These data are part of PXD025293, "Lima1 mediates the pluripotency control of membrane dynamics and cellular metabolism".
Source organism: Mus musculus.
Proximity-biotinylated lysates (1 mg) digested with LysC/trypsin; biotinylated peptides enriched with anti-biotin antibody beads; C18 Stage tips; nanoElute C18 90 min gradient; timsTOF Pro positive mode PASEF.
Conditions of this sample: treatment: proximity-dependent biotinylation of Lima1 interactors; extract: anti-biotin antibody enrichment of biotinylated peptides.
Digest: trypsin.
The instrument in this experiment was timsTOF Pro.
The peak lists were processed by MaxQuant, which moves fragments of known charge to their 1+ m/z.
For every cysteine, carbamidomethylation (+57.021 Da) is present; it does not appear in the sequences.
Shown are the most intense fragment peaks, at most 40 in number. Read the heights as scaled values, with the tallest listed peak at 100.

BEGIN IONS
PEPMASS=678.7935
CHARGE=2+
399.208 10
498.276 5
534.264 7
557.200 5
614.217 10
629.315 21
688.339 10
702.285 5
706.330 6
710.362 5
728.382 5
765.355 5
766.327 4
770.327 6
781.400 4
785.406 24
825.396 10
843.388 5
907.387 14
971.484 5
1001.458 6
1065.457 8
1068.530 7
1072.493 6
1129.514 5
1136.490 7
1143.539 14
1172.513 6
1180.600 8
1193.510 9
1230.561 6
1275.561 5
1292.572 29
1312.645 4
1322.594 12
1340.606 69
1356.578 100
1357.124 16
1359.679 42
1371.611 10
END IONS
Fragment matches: y5+ (770.327); y6+ (907.387); y8+ (1065.457); y9+ (1136.490); y10+ (1193.510); b7+ (702.285); y5-CH4SO+ (706.330); y6-CH4SO+ (843.388); y8-CH4SO+ (1001.458); y9-CH4SO+ (1072.493); y10-CH4SO+ (1129.514); parent+ (1356.578)
Rank 1: YGASAHDWM[+15.9949]FR, probability 0.90
Modified residues: oxidation on M9; Formula: C61H81N17O17S; Explained intensity: 33%; Cleavages seen: 6 of 10; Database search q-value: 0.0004; Protein: Branched-chain-amino-acid aminotransferase, mitochondrial (Bcat2, O35855); Neutral mass: 1355.572 Da; Termini: one end was not made by the enzyme; Residues whose order the peaks leave open: S4-A5, W8-R11